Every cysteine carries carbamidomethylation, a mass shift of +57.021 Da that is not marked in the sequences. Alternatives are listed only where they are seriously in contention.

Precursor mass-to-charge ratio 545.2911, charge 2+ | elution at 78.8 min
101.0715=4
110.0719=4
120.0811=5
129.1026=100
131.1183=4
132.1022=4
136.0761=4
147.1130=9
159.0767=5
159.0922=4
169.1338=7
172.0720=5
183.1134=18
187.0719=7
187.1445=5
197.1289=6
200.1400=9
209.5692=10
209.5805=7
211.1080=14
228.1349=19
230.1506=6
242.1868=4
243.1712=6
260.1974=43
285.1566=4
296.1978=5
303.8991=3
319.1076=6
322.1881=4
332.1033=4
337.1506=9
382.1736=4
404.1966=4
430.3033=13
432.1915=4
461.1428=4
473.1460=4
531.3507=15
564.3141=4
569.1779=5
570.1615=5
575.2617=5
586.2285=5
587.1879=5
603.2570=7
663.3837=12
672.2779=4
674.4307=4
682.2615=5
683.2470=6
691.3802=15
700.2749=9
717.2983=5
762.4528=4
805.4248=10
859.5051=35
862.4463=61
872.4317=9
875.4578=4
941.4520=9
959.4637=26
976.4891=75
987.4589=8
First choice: INGNCTGIKI (prob. 99%)
Modifications: only the fixed ones
Chemical formula: C45H80N14O15S
Order not fixed by the main ion series: none
Assigned peaks: y_1 at 132.1022, internal TG at 159.0767, internal NG at 172.0720, a_2 at 200.1400, b_2-NH3 at 211.1080, b_2 at 228.1349, y_2-H2O at 242.1868, y_2-NH3 at 243.1712, y_2 at 260.1974, b_3 at 285.1566, internal CTG at 319.1076, internal GNC at 332.1033, b_4-NH3 at 382.1736, y_4 at 430.3033, internal CTGI at 432.1915, y_5 at 531.3507, y_6 at 691.3802, b_7-NH3 at 700.2749, b_7 at 717.2983, y_7 at 805.4248, y_8 at 862.4463, b_9-NH3 at 941.4520, y_9-NH3 at 959.4637, y_9 at 976.4891

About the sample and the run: The sample analysed here came from Homo sapiens. Sample conditions: material: stimulated saliva; extract: LysC and trypsin digest; method: nano-LC C18 reversed phase, Q Exactive HF, top12 DDA HCD. Which fragmentation method? HCD.